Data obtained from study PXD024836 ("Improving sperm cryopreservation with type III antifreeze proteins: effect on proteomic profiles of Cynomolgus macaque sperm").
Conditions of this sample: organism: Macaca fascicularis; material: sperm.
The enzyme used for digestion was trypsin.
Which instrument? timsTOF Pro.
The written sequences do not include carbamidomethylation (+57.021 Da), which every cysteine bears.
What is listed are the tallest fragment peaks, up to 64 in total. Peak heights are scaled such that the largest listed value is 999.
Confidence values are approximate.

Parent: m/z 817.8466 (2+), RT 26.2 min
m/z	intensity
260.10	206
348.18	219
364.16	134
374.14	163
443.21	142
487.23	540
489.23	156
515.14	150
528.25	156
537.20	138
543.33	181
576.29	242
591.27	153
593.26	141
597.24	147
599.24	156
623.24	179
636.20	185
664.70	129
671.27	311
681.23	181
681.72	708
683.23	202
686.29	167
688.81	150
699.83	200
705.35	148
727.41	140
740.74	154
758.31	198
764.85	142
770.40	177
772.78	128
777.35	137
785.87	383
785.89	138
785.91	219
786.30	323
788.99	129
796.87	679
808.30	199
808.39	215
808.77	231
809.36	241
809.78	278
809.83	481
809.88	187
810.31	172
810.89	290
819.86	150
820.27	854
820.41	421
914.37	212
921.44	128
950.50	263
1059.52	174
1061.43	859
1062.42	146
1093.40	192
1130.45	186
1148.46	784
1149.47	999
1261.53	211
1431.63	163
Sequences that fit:
  MQNLSFQDCYSNK (99%)
Mods: only the fixed ones | Theoretical neutral mass: 1633.6865 Da | Precursor error: -4.8 ppm | Share of listed intensity explained: 30% | Backbone bonds with an ion: 8 of 12 | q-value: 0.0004 | Neutral mass: 1633.679 Da | Order not fixed by the main ion series: M1-Q2, C9-Y10, S11-K13
Peak identities:
260.10	206	b2
348.18	219	y3
364.16	134	?
374.14	163	b3
443.21	142	?
487.23	540	b4
489.23	156	?
515.14	150	?
528.25	156	?
537.20	138	?
543.33	181	?
576.29	242	?
591.27	153	?
593.26	141	?
597.24	147	?
599.24	156	?
623.24	179	?
636.20	185	?
664.70	129	?
671.27	311	y5
681.23	181	?
681.72	708	?
683.23	202	?
686.29	167	?
688.81	150	?
699.83	200	?
705.35	148	?
727.41	140	?
740.74	154	?
758.31	198	?
764.85	142	?
770.40	177	?
772.78	128	?
777.35	137	?
785.87	383	?
785.89	138	?
785.91	219	?
786.30	323	y6
788.99	129	?
796.87	679	?
808.30	199	?
808.39	215	?
808.77	231	?
809.36	241	?
809.78	278	?
809.83	481	?
809.88	187	?
810.31	172	?
810.89	290	?
819.86	150	?
820.27	854	?
820.41	421	?
914.37	212	y7
921.44	128	?
950.50	263	?
1059.52	174	?
1061.43	859	y8
1062.42	146	?
1093.40	192	?
1130.45	186	y9-H2O
1148.46	784	y9
1149.47	999	y9 M+1
1261.53	211	y10
1431.63	163	?